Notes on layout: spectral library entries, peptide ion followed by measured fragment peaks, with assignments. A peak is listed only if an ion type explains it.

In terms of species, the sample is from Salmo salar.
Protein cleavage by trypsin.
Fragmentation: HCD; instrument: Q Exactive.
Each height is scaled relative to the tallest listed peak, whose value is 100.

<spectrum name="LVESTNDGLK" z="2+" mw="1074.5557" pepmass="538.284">
<MZ>102.06 129.10 130.09 147.11 185.16 201.12 213.16 217.08 229.12 260.20 317.22 432.24 546.29 647.33 734.37 845.40 846.39 863.41 962.47</MZ>
<relInt>3 6 5 10 100 5 24 3 4 3 17 6 8 6 14 12 3 33 5</relInt>
<ann>"imm E" "y1-H2O" "y1-NH3" "y1" "a2" "internal VE-CO" "b2" "internal ES" "internal VE" "y2" "y3" "y4" "y5" "y6" "y7" "y8-H2O" "y8-NH3" "y8" "y9"</ann>
</spectrum>
Match confidence: 99%

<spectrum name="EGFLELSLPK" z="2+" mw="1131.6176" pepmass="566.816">
<MZ>102.06 120.08 129.10 130.09 147.11 159.08 169.06 183.15 187.07 211.14 215.14 226.15 233.17 243.13 244.17 261.16 312.15 316.13 330.17 334.14 357.25 429.21 443.25 444.28 557.37 558.26 668.40 686.41 799.49</MZ>
<relInt>8 96 15 4 13 4 16 21 18 6 5 16 8 22 100 7 9 7 4 6 8 7 4 12 30 5 11 34 19</relInt>
<ann>"a1" "imm F" "y1-H2O" "y1-NH3" "y1" "a2" "b2-H2O" "internal LP-CO" "b2" "internal LP" "internal LE-CO" "y2-H2O" "internal FL-CO" "internal LE" "y2" "internal FL" "internal ELS-H2O" "b3-H2O" "internal ELS" "b3" "y3" "b4-H2O" "internal LELS" "y4" "y5" "b5-H2O" "y6-H2O" "y6" "y7"</ann>
</spectrum>
Match confidence: 99%

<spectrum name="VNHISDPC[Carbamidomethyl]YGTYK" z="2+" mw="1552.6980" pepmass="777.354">
<MZ>110.07 129.10 130.09 133.04 136.08 147.11 197.09 223.15 224.11 251.15 252.11 258.09 310.18 323.18 333.17 334.15 351.18 365.19 411.22 436.27 447.23 450.23 453.21 464.27 468.24 533.29 551.29 631.31 648.31 649.29 666.32 670.80 719.31 727.82 768.84 870.37 888.39 1003.41 1090.45 1203.55</MZ>
<relInt>68 17 11 3 28 17 4 28 3 22 12 8 15 5 23 27 100 7 6 4 7 4 9 13 16 4 3 12 3 9 11 13 4 3 7 7 79 6 37 13</relInt>
<ann>"imm H" "y1-H2O" "y1-NH3" "imm C(cam)" "imm Y" "y1" "b2-NH3" "internal HI-CO" "internal NH-CO" "internal HI" "internal NH" "internal PC[Carbamidomethyl]" "y2" "a3" "b3-H2O" "b3-NH3" "b3" "internal NHI" "y3" "a4" "b4-NH3" "y4-H2O" "b8-H2O^2" "b4" "y4" "b5-H2O" "b5" "y5" "b6-H2O" "b6-NH3" "b6" "y11^2" "y12-NH3^2" "y12^2" "parent-NH3^2" "y7-H2O" "y7" "y8" "y9" "y10"</ann>
</spectrum>
Match confidence: 99%

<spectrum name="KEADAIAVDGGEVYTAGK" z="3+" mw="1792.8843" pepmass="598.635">
<MZ>102.06 129.10 136.08 143.12 147.11 171.11 186.12 187.07 204.13 215.10 230.08 244.09 258.14 275.17 286.14 300.16 311.17 329.18 343.16 359.12 376.22 387.15 444.21 497.23 515.25 539.28 628.33 638.35 681.36 699.37 824.41 881.43 996.47</MZ>
<relInt>13 42 21 30 16 21 8 24 59 34 14 13 17 52 14 9 8 25 12 21 58 9 18 15 43 59 76 46 13 100 13 41 45</relInt>
<ann>"imm E" "y1-H2O" "imm Y" "internal AV-CO" "y1" "internal AV" "y2-H2O" "internal AD" "y2" "internal VD" "internal DGG" "internal GGE" "b2" "y3" "internal AVD" "internal DAI" "b3-H2O" "b3" "internal AVDG" "internal DGGE" "y4" "internal EADA" "b4" "b5-H2O" "b5" "y5" "b6" "y6" "b7-H2O" "b7" "y8" "y9" "y10"</ann>
</spectrum>
Match confidence: 99%

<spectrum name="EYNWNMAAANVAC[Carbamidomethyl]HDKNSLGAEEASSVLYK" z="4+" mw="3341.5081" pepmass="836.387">
<MZ>101.07 102.06 104.05 110.07 129.07 129.10 130.09 136.08 143.08 147.11 159.09 186.09 203.09 218.10 246.09 257.13 265.12 273.13 275.10 278.11 293.11 301.13 310.18 317.13 328.16 330.13 389.15 407.16 415.17 423.26 575.23 696.40 767.43 820.31 821.29 879.42 896.48 924.45 1004.48 1025.51 1040.00 1089.51 1096.55 1153.57 1182.06 1217.58 1253.10</MZ>
<relInt>9 12 7 8 8 26 11 59 15 31 97 8 8 17 26 13 100 39 35 8 31 42 42 25 9 7 53 20 14 21 11 22 27 11 8 8 30 8 8 17 19 8 8 39 10 15 12</relInt>
<ann>"internal GA-CO" "a1" "imm M" "imm H" "internal GA" "y1-H2O" "y1-NH3" "imm Y" "internal AA" "y1" "imm W" "internal AN" "internal MA" "internal NM-CO" "internal NM" "internal AAN" "a2" "internal NW-CO" "b2-H2O" "internal YN" "b2" "internal NW" "y2" "internal NMA" "internal AAAN" "internal AEE" "b3-H2O" "b3" "internal NWN" "y3" "b4-H2O" "y6" "y7" "b6-H2O" "b6-NH3" "y25^3" "y8" "y17^2" "y18^2" "y9" "y19^2" "y20^2" "y10" "y11" "y22^2" "y23^2" "y24^2"</ann>
</spectrum>
Match confidence: 99%